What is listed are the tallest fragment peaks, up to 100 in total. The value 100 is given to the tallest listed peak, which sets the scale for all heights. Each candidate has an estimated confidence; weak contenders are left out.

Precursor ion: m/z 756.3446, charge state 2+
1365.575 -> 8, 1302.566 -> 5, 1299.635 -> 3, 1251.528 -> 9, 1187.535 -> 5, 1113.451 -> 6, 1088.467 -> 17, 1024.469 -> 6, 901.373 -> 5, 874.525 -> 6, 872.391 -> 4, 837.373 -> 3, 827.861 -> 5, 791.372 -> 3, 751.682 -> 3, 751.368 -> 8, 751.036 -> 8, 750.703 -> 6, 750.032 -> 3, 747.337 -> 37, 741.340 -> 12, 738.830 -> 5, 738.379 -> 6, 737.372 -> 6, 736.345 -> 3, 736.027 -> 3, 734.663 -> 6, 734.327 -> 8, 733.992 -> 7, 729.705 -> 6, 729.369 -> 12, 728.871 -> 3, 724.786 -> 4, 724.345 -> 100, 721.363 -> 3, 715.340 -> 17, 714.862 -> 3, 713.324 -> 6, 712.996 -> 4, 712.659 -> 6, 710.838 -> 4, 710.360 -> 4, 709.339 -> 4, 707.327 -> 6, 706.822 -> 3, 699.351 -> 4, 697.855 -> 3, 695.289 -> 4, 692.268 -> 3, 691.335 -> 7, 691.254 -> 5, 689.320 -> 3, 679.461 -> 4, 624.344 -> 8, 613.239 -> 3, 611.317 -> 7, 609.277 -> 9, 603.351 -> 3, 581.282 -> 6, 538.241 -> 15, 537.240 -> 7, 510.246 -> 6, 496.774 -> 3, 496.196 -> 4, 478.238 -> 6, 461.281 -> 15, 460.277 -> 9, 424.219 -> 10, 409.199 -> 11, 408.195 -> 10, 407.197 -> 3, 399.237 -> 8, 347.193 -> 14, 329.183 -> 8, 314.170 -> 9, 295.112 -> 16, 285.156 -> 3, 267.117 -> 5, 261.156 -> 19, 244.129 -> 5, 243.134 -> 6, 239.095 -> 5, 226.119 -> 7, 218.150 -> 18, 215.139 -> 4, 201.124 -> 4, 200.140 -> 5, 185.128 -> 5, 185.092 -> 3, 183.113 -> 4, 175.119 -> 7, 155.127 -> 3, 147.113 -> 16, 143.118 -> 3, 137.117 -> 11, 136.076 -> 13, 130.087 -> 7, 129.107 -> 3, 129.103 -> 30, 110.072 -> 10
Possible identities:
* (ac)-SIRPDNM(ox)SEYNK (likely)
Labelled peaks: 147.11 y1, 261.16 y2, 424.22 y3, 901.37 y7, 1113.45 y9, 243.13 b2, 399.24 b3, 611.32 b5, 872.39 b7, 1088.47 b9, 1251.53 b10, 1365.58 b11, 129.10 y1-18, 130.09 y1-17, 244.13 y2-17, 407.20 y3-17, 837.37 y7-64, 1024.47 b9-64, 1187.54 b10-64, 215.14 a2, 724.35 precursor-64^2, 747.34 precursor-18^2, 136.08 imm. Y

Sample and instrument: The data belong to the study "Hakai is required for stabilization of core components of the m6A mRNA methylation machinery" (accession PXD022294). Sample from Drosophila melanogaster. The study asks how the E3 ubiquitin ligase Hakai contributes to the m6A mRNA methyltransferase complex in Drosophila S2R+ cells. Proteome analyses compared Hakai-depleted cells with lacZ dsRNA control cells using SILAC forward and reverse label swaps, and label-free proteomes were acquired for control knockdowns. Sample conditions: strain: S2R+; material: cells; silac mix: Hakai knockdown (heavy) vs lacZ control knockdown (light), forward. Protease used: trypsin. Measured on Q Exactive Plus (HCD).